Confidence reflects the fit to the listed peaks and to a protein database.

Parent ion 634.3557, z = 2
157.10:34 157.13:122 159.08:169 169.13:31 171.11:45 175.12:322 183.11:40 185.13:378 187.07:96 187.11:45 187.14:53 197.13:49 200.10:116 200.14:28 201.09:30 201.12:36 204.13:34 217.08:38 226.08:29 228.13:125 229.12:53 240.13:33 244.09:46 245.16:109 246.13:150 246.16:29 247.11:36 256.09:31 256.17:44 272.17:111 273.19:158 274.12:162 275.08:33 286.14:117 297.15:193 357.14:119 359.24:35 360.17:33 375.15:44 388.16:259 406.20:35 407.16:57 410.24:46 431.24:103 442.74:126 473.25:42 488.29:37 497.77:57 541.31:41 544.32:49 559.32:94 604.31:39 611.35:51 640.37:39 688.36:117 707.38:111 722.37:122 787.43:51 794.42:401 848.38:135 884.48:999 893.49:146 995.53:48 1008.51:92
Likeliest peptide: LAAQPVEAEAIR
Probability: 99%
Formula: C55H94N16O18; Theoretical neutral mass: 1266.6932 Da; Explained intensity: 39%; Cleavages seen: 8 of 11; Precursor neutral mass: 1266.697 Da; Cleavage: one end was not made by the enzyme
Explained peaks: 884.48 y8 | 185.13 b2 | 175.12 y1 | 297.15 internal AQP | 442.74 y8^2 | 157.13 a2 | 688.36 y6 | 559.32 y5 | 497.77 y9-H2O^2 | 787.43 y7 | 256.17 b3 | 541.31 y5-H2O | 359.24 y3

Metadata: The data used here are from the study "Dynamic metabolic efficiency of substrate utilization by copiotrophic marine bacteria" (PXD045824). The study's record names Alteromonas macleodii and Ruegeria pomeroyi DSS-3. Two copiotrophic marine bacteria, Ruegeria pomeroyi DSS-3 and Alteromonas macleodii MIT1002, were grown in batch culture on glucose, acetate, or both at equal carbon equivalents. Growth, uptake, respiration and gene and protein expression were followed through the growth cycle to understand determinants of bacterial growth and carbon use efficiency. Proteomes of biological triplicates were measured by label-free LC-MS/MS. Sample details: strain: DSS-3; material: cells; medium: acetate. The protease used was trypsin. The measurements were made on Orbitrap Fusion.